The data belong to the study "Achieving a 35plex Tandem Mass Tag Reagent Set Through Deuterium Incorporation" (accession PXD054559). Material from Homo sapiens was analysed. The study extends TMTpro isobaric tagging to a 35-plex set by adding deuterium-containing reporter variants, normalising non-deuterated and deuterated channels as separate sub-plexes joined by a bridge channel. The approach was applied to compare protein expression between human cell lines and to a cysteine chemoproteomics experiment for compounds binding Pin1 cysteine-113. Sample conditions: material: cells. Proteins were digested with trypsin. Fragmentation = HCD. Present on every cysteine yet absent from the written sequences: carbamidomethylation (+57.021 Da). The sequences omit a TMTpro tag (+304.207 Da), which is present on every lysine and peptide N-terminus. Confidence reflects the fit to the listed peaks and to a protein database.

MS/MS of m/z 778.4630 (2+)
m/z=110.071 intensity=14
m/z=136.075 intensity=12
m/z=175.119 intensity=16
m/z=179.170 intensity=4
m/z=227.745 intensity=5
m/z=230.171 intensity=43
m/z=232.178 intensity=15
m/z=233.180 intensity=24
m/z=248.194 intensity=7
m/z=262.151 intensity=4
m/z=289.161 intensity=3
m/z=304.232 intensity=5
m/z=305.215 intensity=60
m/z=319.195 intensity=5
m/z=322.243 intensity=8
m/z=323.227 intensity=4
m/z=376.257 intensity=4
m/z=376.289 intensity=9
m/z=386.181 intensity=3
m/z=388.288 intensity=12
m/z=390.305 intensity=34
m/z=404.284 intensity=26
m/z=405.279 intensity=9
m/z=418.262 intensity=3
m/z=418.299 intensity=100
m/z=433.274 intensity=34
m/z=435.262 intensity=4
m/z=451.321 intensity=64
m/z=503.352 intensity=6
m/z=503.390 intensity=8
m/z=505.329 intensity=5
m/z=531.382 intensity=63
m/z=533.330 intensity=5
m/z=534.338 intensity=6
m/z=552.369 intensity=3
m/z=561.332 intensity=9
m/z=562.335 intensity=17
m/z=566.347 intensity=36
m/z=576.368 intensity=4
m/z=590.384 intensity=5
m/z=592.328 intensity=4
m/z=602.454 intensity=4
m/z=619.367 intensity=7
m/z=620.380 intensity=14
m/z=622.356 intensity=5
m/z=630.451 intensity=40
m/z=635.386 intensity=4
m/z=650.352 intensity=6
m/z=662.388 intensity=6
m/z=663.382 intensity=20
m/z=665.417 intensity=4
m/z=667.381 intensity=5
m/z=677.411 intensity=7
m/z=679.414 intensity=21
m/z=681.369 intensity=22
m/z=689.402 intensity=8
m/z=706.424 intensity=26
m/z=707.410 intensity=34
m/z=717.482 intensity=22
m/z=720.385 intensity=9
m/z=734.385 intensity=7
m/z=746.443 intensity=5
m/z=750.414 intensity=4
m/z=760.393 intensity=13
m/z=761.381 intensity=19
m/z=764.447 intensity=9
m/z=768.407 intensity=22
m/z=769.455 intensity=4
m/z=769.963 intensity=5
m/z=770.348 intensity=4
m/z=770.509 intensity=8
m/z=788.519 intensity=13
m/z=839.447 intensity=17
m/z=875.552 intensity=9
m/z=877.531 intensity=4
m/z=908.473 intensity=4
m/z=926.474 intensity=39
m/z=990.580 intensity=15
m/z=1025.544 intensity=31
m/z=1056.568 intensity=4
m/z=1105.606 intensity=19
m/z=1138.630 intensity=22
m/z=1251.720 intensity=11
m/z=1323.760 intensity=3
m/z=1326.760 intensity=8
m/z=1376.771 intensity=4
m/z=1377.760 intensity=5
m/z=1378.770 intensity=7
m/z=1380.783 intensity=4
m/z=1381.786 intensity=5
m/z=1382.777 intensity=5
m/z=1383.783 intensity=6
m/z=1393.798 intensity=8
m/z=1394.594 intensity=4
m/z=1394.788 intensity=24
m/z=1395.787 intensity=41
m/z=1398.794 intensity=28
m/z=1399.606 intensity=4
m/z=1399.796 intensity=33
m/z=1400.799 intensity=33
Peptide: LIVSASDDK
Match confidence: toss-up, 50%
Lower-ranked matches: LLVSASDDK, toss-up, 50%
Annotation, assuming the first:
418.299 → b1+
451.321 → y1+
531.382 → b2+
305.215 → cleaved tag
630.451 → b3+
926.474 → y6+
566.347 → y2+
390.305 → a1+
1025.544 → y7+
681.369 → y3+
717.482 → b4+
1138.630 → y8+
768.407 → y4+
1105.606 → b8+
839.447 → y5+
990.580 → b7+
788.519 → b5+
875.552 → b6+
503.390 → a2+
770.509 → b5-H2O+
769.963 → precursor-H2O++ M+1
602.454 → a3+
769.455 → precursor-H2O++
908.473 → y6-H2O+